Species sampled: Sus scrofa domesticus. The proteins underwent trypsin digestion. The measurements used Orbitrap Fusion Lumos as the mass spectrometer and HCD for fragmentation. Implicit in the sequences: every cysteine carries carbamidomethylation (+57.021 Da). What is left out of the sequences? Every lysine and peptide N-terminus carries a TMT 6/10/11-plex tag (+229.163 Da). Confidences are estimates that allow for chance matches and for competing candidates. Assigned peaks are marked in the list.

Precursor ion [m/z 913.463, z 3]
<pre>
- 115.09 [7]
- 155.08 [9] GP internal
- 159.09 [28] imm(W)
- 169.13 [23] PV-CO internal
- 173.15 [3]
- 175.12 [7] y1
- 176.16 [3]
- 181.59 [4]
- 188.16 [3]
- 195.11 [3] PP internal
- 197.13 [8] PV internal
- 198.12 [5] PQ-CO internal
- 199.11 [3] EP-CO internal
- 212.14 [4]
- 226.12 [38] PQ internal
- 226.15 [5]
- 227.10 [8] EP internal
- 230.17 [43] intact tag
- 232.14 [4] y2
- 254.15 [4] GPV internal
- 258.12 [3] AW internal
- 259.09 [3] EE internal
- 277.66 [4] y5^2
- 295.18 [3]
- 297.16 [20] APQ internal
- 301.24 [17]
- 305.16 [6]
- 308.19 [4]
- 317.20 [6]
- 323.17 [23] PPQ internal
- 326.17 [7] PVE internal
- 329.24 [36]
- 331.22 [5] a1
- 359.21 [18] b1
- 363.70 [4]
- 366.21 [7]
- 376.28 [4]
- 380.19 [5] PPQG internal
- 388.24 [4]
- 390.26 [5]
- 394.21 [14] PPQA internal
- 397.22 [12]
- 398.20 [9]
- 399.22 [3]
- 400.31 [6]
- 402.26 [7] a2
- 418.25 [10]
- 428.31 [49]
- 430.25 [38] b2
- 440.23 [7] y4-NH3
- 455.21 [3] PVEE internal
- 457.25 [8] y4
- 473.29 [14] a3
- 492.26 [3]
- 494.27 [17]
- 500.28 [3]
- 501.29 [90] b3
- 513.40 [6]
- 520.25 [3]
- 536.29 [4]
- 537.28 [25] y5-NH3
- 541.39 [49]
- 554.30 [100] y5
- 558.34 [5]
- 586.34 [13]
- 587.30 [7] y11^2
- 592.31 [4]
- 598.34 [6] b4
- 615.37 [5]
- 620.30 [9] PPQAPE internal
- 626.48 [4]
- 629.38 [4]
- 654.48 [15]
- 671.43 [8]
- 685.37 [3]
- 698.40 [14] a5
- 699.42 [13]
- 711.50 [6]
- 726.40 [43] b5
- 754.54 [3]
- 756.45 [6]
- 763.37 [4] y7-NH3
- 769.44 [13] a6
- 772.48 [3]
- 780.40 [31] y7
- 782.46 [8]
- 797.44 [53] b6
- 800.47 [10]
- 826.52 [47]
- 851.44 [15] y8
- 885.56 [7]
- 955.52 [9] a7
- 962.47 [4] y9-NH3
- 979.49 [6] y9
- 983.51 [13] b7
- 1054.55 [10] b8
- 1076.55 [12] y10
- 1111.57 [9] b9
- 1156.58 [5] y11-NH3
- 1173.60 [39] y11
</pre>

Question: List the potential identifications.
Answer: EAAPQAWAGPVEEPPQAPEPPQGR (confident)